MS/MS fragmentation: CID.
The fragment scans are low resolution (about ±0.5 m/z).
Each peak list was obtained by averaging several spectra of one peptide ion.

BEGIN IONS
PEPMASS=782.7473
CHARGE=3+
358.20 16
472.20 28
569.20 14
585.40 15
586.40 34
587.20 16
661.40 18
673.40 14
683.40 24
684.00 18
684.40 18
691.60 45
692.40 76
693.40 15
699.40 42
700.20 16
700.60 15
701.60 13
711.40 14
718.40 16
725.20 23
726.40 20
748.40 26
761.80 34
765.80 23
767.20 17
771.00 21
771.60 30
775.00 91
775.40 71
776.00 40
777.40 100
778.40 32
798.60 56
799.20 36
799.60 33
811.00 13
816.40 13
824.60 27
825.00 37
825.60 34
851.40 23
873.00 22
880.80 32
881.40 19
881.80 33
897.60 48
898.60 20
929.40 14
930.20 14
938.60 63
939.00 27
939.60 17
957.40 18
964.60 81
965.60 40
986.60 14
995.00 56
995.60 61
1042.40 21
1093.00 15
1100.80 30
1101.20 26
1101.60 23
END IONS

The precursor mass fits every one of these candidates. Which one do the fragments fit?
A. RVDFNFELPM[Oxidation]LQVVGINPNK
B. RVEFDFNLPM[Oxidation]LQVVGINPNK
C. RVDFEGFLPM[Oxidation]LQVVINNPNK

Choice C (RVDFEGFLPM[Oxidation]LQVVINNPNK).

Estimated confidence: very strong
Labelled peaks:
358.20  y3+
472.20  y4+
586.40  y5+
661.40  b11++
699.40  y6+
748.40  y13++
775.00  b13++
798.60  y7+
824.60  b14++
851.40  b7+
881.40  b15++
897.60  y8+
898.60  y8+ isotope
964.60  b8+
965.60  b8+ isotope
995.00  b17++
1100.80  b19++